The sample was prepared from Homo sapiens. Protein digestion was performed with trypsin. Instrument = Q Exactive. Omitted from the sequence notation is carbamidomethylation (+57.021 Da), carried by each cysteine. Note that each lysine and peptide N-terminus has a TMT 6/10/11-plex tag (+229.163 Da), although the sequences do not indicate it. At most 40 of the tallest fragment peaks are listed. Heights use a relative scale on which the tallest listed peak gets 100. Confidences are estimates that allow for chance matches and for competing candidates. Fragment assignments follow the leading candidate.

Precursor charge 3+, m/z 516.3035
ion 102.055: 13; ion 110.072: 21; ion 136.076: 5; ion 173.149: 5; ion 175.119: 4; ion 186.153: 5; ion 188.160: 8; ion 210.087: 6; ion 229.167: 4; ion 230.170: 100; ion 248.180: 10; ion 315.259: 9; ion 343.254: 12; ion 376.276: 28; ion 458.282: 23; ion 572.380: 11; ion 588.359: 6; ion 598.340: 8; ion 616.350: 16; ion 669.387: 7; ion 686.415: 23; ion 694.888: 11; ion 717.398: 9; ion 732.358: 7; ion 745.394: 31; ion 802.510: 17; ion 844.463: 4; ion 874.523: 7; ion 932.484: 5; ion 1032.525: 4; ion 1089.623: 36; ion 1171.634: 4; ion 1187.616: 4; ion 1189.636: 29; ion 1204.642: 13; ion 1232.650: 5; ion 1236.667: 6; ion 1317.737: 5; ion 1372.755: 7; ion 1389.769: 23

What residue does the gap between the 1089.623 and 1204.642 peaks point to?
Here the gap is 115.019, a match for aspartate (D) with its residue mass of 115.027.

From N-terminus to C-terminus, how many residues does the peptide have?
Length: 10 residues.

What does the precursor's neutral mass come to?
Evaluating 3 × (m/z − 1.00728) gives 1545.889 Da.

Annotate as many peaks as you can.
{"376.276": "y1", "802.510": "y5", "1089.623": "y8", "1204.642": "y9", "343.254": "b1", "458.282": "b2", "616.350": "b4", "745.394": "b5", "844.463": "b6", "1171.634": "b9", "686.415": "y4-NH3", "1187.616": "y9-NH3", "598.340": "b4-H2O", "315.259": "a1", "588.359": "a4", "717.398": "a5", "102.055": "Imm-E", "230.170": "cleaved tag"}

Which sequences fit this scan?
LDGTEVNGRK, probability 99%

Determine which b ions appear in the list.
b1, b2, b4, b5, b6 and b9.

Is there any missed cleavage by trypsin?
Yes, 1; the enzyme did not cut after R9.

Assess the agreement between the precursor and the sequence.
Since the calculated m/z is 516.3033, the error works out to +0.4 ppm.

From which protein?
Serine/arginine-rich splicing factor 4 (SRSF4, Q08170), residues 160 to 169.